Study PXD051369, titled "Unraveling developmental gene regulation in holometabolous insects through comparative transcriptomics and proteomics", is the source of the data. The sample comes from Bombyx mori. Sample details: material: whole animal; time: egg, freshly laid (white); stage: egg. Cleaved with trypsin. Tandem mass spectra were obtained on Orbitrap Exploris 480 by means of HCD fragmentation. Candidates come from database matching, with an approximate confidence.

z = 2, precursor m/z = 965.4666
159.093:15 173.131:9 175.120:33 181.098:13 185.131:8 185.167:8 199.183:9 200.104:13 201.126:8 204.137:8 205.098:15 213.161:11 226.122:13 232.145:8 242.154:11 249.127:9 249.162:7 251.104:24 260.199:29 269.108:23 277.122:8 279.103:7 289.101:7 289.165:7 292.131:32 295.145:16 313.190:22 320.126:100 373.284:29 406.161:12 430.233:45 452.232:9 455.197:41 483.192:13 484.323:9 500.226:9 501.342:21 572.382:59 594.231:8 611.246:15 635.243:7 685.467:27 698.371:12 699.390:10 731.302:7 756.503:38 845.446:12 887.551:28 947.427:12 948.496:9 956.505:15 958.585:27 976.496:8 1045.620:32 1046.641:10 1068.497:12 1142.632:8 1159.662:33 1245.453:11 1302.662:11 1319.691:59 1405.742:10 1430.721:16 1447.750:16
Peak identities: internal AI (185.13); internal AQ (200.10); b2 (205.10); internal QL (242.15); y2 (260.20); internal QC[Carbamidomethyl] (289.10); a3 (292.13); internal IAQ (313.19); b3 (320.13); y3 (373.28); a4 (455.20); b4 (483.19); y4 (501.34); y5 (572.38); b5 (611.25); y6 (685.47); y7 (756.50); y8 (887.55); y9 (958.59); y10 (1045.62); y11-NH3 (1142.63); y11 (1159.66); y12-NH3 (1302.66); y12 (1319.69); y13-NH3 (1430.72); y13 (1447.75)
Proposed sequence: FGDYQC[Carbamidomethyl]NSAMAIAQLLK
Certainty: near certain
Chemical formula: C84H132N22O26S2; Calculated monoisotopic mass: 1928.9125 Da; Intensity explained: 61%; Taxon: Bombyx mori; Neutral mass: 1928.919 Da